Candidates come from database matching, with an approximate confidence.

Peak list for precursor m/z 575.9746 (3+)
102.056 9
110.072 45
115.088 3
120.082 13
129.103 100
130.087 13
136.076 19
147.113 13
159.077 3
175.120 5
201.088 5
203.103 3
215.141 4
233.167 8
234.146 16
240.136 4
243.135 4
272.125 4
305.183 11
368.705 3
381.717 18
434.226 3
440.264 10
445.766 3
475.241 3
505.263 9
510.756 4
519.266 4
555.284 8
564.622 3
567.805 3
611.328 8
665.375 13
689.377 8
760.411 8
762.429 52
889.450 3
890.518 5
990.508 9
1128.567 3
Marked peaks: 147.113 y1; 234.146 y2; 305.183 y3; 434.226 y4; 505.263 y5; 689.377 y7; 760.411 y8; 889.450 y9; 990.508 y10; 368.705 b6 2+; 519.266 b9 2+; 611.328 b11 2+; 129.103 y1-H2O; 130.087 y1-NH3; 555.284 y11-H2O 2+; 240.136 b2-H2O; 475.241 b8-NH3 2+; 510.756 b9-NH3 2+; 272.125 int AAE; 102.056 imm(E); 110.072 imm(H)
Shortlist:
1. KELEVHTEALAAEASK, secure
Mods: none
Elemental formula: C74H124N20O27
Monoisotopic mass: 1724.8945 Da
Precursor error: +4.3 ppm
Share of listed intensity explained: 62%
Precursor neutral mass: 1724.902 Da
Stretches of unproven order: K1-H6, L10-A11

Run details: Species: Homo sapiens. The sample: strain: HUVEC (primary human umbilical vein endothelial cells); material: endothelial cells; extract: cytoplasmic protein fraction; treatment: untreated control; method: Q Exactive, data-dependent acquisition, label-free. The protease here was trypsin. Fragmentation | HCD.